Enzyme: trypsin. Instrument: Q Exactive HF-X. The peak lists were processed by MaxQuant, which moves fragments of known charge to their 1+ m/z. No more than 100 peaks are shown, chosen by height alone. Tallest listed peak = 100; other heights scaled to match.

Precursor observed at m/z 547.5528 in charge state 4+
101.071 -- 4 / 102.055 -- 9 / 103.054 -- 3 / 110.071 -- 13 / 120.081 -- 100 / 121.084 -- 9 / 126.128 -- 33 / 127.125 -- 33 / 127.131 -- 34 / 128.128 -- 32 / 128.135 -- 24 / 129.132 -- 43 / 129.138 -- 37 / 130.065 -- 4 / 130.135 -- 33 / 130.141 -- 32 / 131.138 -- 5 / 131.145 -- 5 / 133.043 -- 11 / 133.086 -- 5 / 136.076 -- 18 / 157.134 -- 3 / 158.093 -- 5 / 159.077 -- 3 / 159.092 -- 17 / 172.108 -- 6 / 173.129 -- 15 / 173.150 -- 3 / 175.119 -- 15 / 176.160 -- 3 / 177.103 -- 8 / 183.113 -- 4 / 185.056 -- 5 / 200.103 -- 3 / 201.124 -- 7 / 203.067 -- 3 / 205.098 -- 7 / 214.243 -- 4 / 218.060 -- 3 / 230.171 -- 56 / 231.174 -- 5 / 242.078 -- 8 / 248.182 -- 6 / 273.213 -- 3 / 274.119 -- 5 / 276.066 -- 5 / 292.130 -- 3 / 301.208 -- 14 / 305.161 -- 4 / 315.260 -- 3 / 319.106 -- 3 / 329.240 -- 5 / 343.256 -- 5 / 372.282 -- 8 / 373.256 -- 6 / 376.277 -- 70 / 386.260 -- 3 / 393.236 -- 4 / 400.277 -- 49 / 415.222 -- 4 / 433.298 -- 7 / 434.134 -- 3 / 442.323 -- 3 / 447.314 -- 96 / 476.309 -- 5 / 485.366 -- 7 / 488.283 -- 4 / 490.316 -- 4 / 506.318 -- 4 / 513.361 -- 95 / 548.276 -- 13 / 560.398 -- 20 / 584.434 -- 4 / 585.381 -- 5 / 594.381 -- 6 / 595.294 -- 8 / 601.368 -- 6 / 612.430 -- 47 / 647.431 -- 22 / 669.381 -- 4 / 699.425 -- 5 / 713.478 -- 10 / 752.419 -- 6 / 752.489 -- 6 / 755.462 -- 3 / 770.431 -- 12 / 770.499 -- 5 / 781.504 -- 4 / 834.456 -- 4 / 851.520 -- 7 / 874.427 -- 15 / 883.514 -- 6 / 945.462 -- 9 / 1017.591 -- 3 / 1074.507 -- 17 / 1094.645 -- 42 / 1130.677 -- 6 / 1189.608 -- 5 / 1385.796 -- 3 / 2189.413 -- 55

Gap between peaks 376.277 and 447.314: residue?
The distance between the peaks is 71.037, which fits the residue mass of alanine (A), 71.037.

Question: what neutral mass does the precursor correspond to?
2186.182 Da [(m/z − 1.00728) × 4].

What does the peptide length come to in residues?
It has 17 residues.

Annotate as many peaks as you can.
y1 +K[TMT6plex]: 376.277
y2 +A: 447.314
y3 +L: 560.398
y4 +S: 647.431
y6 +GF: 851.520
b1 +[TMT6plex]-A: 301.208
b2 +V: 400.277
b3 +L: 513.361
b4 +V: 612.430
b5 +T: 713.478
b6 +G: 770.499
b10: 1189.608
b6-H2O: 752.489
a1: 273.213
a2: 372.282
a3: 485.366
a4: 584.434
int(TG): 159.077
int(VT-CO): 173.129
int(GF-CO): 177.103
int(VT-H2O): 183.113
int(DS-H2O): 185.056
int(VT): 201.124
int(DS): 203.067
int(GF): 205.098
int(GC[Carbamidomethyl]): 218.060
int(SGF-H2O): 274.119
int(C[Carbamidomethyl]D): 276.066
int(SGF): 292.130
int(TGC[Carbamidomethyl]): 319.106
int(TGC[Carbamidomethyl]D): 434.134
imm. F: 120.081
imm. C(cam): 133.043
tag ion: 230.171
reporter ion: 126.128
reporter ion: 127.125
reporter ion: 127.131
reporter ion: 128.128
reporter ion: 128.135
reporter ion: 129.132
reporter ion: 129.138
reporter ion: 130.135
reporter ion: 130.141
reporter ion: 131.138
reporter ion: 131.145
imm. F isotope: 121.084
tag ion isotope: 231.174

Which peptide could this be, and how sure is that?
[TMT6plex]-AVLVTGC[Carbamidomethyl]DSGFGFSLAK[TMT6plex] (near certain)

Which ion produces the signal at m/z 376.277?
The peak at m/z 376.277 comes from y1, that is, the last residue (K), charge 1+.

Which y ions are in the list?
y1, y2, y3, y4 and y6.

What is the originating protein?
D-beta-hydroxybutyrate dehydrogenase, mitochondrial (BDH1, Q02338), residues 57 to 73.